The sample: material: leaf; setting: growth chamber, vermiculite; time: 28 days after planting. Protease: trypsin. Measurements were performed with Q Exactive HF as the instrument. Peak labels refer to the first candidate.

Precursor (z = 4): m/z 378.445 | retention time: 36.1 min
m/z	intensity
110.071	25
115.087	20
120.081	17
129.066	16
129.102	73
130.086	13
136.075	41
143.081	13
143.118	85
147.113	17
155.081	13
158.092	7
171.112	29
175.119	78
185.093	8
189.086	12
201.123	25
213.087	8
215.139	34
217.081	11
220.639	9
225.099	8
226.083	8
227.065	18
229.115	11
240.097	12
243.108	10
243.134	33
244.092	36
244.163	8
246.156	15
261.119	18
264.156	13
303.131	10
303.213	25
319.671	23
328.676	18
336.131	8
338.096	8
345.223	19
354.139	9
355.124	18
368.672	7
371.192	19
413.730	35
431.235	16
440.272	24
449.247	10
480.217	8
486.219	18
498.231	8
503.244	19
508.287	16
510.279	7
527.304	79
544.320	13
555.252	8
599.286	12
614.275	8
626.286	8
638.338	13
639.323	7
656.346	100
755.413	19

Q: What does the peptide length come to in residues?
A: 13 residues long.

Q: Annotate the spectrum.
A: 175.119 y1 +R; 303.213 y2 +K; 440.272 y3 +H; 220.639 y3^2; 527.304 y4 +S; 264.156 y4^2; 656.346 y5 +E; 328.676 y5^2; 755.413 y6 +V; 413.730 y7^2 +A; 449.247 y8^2 +A; 243.134 b2 +LE; 371.192 b3 +Q; 486.219 b4 +D; 614.275 b5 +Q; 158.092 y1-17; 510.279 y4-17; 638.338 y5-18; 639.323 y5-17; 319.671 y5-18^2; 215.139 a2; 115.087 internal AA-28; 143.081 internal AA; 143.118 internal AV-28; 171.112 internal AV; 189.086 internal ES-28; 217.081 internal ES; 225.099 internal SH; 244.092 internal QD; 336.131 internal ESH-18; 354.139 internal ESH; 110.071 imm. H

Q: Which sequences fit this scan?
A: {"LEQDQAAVESHKR": "high, 99%"}

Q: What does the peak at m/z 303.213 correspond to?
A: Ion y2 is the peak at m/z 303.213: the last 2 residues (KR), charge 1+.

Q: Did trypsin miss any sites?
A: After K12; 1 in total.